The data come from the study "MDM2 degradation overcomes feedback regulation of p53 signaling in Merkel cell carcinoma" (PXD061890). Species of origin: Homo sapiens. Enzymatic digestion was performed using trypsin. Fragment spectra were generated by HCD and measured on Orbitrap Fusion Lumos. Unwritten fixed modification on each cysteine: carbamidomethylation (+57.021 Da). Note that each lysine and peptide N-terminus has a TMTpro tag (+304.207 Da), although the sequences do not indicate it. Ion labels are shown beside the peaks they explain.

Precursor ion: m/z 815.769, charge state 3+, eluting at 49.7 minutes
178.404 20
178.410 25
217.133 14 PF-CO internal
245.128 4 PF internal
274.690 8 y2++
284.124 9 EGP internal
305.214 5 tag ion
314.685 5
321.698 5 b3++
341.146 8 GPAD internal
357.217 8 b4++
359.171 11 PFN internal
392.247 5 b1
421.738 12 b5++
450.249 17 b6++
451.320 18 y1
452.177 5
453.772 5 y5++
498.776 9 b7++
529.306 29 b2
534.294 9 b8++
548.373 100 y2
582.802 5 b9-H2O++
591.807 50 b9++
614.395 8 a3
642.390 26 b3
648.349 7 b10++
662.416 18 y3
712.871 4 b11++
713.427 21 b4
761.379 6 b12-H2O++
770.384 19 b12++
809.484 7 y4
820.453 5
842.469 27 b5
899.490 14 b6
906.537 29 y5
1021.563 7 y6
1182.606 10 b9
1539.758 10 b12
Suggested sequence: SHIAEGPADLEDPFNPK
How sure: almost certain
Calculated mass: 2444.2833 Da
Bond coverage: 16 of 16
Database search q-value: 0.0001
Taxon: Homo sapiens